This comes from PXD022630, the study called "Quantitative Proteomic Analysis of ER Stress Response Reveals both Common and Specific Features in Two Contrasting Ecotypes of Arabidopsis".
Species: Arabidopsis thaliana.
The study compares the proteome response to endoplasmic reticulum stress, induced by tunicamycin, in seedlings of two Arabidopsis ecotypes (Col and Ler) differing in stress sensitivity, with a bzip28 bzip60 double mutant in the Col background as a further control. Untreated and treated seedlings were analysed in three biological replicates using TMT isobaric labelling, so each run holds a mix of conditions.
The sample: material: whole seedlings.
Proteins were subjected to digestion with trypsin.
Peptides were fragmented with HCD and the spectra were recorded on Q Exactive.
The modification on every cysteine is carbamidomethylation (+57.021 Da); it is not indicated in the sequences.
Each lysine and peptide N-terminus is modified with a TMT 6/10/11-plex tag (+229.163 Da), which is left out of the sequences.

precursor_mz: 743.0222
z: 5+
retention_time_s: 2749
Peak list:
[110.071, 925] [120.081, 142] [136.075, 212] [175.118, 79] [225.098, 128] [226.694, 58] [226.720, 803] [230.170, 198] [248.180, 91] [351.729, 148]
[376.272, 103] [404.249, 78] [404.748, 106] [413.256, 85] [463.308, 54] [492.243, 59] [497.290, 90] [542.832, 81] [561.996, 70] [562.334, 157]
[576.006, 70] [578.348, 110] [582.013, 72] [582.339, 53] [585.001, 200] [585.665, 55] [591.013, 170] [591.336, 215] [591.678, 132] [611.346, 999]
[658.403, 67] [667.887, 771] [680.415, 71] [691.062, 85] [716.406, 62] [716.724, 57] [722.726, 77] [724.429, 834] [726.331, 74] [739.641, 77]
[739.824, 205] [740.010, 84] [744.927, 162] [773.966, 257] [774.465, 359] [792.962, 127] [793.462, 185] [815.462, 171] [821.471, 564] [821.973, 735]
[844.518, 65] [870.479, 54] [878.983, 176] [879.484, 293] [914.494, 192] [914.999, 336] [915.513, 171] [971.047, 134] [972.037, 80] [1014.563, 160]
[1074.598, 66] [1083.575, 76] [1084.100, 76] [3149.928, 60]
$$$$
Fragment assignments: y1 (175.118), y4 (492.243), y7 (815.462), y12++ (792.962), y13++ (821.471), y14++ (878.983), y15++ (914.494), y16++ (971.047), y17++ (1014.563), b2++ (351.729), b5++ (497.290), b7++ (611.346), b8++ (667.887), b9++ (724.429), b10++ (773.966), b11+++ (561.996), b12+++ (591.013), y8-NH3++ (578.348), y14-NH3++ (870.479), int(HS) (225.098), int(ILVH) (463.308), immonium H (110.071), immonium F (120.081), whole tag (230.170), b10++ M+1 (774.465), y12++ M+1 (793.462), y13++ M+1 (821.973), y14++ M+1 (879.484), y15++ M+1 (914.999), y15++ M+2 (915.513)
Match: KDFGSIDILVHSLAN[Deamidated]GPEVSKPLLETSR
Chance of being right: 95%
Next best: -
Modifications: deamidation on N15; Explained intensity: 68%; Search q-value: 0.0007; Observed mass: 3710.075 Da